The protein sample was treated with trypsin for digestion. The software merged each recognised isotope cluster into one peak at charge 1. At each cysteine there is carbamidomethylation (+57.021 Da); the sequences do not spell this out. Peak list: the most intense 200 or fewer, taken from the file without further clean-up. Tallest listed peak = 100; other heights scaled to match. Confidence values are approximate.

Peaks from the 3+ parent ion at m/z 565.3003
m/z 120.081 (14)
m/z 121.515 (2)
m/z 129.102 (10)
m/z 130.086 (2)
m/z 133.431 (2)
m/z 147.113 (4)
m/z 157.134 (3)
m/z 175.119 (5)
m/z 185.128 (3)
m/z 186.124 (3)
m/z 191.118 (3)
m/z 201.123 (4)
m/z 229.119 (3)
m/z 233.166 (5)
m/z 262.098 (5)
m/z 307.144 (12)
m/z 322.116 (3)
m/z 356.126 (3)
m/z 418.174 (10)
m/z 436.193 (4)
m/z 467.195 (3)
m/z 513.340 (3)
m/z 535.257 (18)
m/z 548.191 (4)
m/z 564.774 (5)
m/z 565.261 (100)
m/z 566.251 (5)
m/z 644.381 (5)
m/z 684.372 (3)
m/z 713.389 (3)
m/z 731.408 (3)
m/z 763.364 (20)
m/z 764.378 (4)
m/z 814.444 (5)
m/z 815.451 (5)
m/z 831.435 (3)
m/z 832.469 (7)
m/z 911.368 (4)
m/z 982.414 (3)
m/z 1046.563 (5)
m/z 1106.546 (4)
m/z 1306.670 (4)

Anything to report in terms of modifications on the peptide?
None.

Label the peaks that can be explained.
129.102 -> y1-H2O, 130.086 -> y1-NH3, 147.113 -> y1, 201.123 -> int(TV), 229.119 -> int(DI), 307.144 -> y2, 418.174 -> y3-H2O, 436.193 -> y3, 513.340 -> b5, 535.257 -> y4, 644.381 -> b6, 713.389 -> b7-H2O, 731.408 -> b7, 763.364 -> y6, 814.444 -> b8-H2O, 815.451 -> b8-NH3, 832.469 -> b8, 1046.563 -> b10

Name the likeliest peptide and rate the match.
KLITGMSTVDIVECK (confident)

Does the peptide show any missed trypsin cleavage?
Missed after K1; count 1.

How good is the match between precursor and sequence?
Theory gives m/z 565.3003; the error is then 0.0 ppm.